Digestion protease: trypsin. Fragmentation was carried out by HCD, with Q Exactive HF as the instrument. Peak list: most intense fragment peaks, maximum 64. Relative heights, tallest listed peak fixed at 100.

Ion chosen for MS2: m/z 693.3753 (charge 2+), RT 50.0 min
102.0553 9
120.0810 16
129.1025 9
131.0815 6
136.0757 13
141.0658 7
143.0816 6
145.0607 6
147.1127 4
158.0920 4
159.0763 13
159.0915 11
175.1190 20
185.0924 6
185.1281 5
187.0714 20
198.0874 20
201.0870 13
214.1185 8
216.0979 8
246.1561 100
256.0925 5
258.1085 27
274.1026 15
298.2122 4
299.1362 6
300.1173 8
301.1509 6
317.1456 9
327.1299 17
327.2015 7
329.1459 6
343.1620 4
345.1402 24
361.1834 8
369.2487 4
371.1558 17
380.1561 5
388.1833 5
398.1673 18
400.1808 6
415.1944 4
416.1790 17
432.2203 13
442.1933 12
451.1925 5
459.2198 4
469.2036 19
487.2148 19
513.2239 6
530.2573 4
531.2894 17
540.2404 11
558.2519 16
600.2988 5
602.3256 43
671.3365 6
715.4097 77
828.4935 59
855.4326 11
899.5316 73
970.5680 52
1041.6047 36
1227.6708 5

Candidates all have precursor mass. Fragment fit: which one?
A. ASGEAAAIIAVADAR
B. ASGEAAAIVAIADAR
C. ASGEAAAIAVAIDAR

Candidate A: ASGEAAAIIAVADAR. Per candidate, the matched b and y ions number 19 for A, 17 for B and 16 for C.

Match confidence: firm
Fragment assignments:
102.0553,imm E
131.0815,a(2)
141.0658,b(2)-H2O
143.0816,internal-AA
145.0607,internal-SG
158.0920,y(1)-NH3
159.0763,b(2)
175.1190,y(1)
185.1281,internal-AI
187.0714,internal-GE
198.0874,b(3)-H2O
201.0870,internal-EA
214.1185,internal-AAA
216.0979,b(3)
246.1561,y(2)
256.0925,internal-SGE-H2O
258.1085,internal-GEA
274.1026,internal-SGE
298.2122,internal-AII
317.1456,a(4)
327.1299,b(4)-H2O
327.2015,internal-AAAI
329.1459,internal-GEAA
343.1620,internal-EAAA
345.1402,b(4)
361.1834,y(3)
369.2487,internal-AAII
388.1833,a(5)
398.1673,b(5)-H2O
415.1944,y(4)-NH3
416.1790,b(5)
432.2203,y(4)
459.2198,a(6)
469.2036,b(6)-H2O
487.2148,b(6)
530.2573,a(7)
531.2894,y(5)
540.2404,b(7)-H2O
558.2519,b(7)
602.3256,y(6)
671.3365,b(8)
715.4097,y(7)
828.4935,y(8)
899.5316,y(9)
970.5680,y(10)
1041.6047,y(11)
1227.6708,y(13)